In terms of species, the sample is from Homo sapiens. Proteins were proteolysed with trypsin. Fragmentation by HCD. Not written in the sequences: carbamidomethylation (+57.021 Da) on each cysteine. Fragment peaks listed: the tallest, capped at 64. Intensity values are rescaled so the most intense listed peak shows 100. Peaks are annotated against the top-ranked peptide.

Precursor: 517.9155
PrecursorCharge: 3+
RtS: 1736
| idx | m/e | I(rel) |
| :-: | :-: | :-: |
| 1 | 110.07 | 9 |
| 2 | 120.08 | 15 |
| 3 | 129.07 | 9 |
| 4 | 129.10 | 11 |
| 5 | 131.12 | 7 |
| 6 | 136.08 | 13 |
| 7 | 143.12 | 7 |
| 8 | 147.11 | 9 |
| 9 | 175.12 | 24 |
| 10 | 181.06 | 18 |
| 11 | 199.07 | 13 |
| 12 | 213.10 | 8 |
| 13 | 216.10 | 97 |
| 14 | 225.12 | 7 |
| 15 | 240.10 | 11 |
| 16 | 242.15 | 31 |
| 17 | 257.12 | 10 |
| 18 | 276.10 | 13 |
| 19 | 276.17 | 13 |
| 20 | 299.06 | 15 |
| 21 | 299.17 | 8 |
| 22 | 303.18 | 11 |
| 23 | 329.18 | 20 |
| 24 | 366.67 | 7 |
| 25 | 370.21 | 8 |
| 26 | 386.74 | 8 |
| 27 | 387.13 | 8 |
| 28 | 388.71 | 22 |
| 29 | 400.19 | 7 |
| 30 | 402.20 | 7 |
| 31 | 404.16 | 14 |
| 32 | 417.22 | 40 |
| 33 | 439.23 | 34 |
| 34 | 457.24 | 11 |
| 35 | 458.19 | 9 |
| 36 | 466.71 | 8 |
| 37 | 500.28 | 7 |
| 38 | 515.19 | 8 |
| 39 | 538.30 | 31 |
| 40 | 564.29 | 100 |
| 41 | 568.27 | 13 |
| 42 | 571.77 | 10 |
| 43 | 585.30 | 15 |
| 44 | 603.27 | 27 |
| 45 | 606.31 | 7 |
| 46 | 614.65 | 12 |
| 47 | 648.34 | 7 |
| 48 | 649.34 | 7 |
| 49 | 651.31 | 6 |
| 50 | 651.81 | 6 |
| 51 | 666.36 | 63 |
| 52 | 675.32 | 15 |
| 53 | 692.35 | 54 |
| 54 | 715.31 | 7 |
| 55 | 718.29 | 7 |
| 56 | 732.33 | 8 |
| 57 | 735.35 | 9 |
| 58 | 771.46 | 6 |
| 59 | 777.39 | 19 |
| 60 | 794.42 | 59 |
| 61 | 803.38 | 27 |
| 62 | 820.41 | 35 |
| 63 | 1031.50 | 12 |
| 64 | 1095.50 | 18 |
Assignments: y1 = 175.12, y2 = 303.18, y3 = 417.22, y4 = 564.29, y5 = 692.35, y6 = 820.41, y9 = 1095.50, b2 = 216.10, b3 = 329.18, b4 = 457.24, b6 = 585.30, b7 = 732.33, y3-NH3 = 400.19, y5-NH3 = 675.32, y6-NH3 = 803.38, y9-CH4SO = 1031.50, b2-NH3 = 199.07, b4-H2O = 439.23, b6-NH3 = 568.27, b7-NH3 = 715.31, internal-GA = 129.07, internal-QL = 242.15, internal-QQ = 257.12, internal-M[+15.9949]Q = 276.10, internal-LQG = 299.17, internal-QLQ = 370.21, internal-M[+15.9949]QQ = 404.16, F immonium = 120.08
What it could be:
1. SQLQGAM[+15.9949]QQFNQR 99%
Modifications: oxidation on M7
Elemental formula: C63H102N22O22S
Calculated monoisotopic mass: 1550.7260 Da
Precursor mass error: -0.8 ppm
Intensity explained: 58%
Bond coverage: 10 of 12
Protein: E3 ubiquitin-protein ligase Itchy homolog (ITCH, Q96J02)
Taxon: Homo sapiens
Precursor neutral mass: 1550.725 Da
Stretches of unproven order: S1-Q2, G5-A6